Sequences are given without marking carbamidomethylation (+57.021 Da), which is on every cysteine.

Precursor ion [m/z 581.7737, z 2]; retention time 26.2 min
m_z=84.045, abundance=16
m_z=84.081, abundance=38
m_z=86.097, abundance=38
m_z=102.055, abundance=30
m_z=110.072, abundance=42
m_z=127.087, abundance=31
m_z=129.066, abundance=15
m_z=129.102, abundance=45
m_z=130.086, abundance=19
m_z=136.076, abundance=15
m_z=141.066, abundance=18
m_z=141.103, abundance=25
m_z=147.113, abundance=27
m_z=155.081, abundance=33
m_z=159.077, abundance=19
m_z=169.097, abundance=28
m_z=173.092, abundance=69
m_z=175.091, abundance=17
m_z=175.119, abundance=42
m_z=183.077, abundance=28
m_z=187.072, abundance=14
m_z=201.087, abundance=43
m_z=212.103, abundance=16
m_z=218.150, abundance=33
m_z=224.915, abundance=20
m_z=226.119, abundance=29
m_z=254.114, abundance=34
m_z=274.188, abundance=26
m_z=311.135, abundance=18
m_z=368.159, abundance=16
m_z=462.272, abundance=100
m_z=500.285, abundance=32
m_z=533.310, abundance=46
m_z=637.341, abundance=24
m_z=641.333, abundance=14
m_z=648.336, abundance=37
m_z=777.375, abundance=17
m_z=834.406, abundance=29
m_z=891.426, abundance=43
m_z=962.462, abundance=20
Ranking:
1. EAAGGEDAPFAK	99%
Modifications: none
Elemental formula: C50H75N13O19
Precursor error: +2.3 ppm
Cleavages seen: 9 of 11
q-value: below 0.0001
Measured neutral mass: 1161.533 Da
Peak labels: Imm-E-H2O = 84.05 | Imm-K-NH3 = 84.08 | a1 = 102.06 | int AG = 129.07 | y1-H2O = 129.10 | y1-NH3 = 130.09 | int AP-CO = 141.10 | y1 = 147.11 | int GE-CO = 159.08 | int AP = 169.10 | a2 = 173.09 | b2-H2O = 183.08 | int GE = 187.07 | b2 = 201.09 | y2 = 218.15 | b3-H2O = 254.11 | b4-H2O = 311.14 | b5-H2O = 368.16 | y4 = 462.27 | y5 = 533.31 | y6 = 648.34 | y7 = 777.38 | y8 = 834.41 | y9 = 891.43 | y10 = 962.46

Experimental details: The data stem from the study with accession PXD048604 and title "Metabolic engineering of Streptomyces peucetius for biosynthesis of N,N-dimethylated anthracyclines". The sample was obtained from Streptomyces peucetius subsp. caesius. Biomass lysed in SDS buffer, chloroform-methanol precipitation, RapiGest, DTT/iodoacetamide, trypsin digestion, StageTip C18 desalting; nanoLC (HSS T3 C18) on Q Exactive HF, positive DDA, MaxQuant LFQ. The proteins underwent trypsin digestion. Setup: Q Exactive HF, HCD.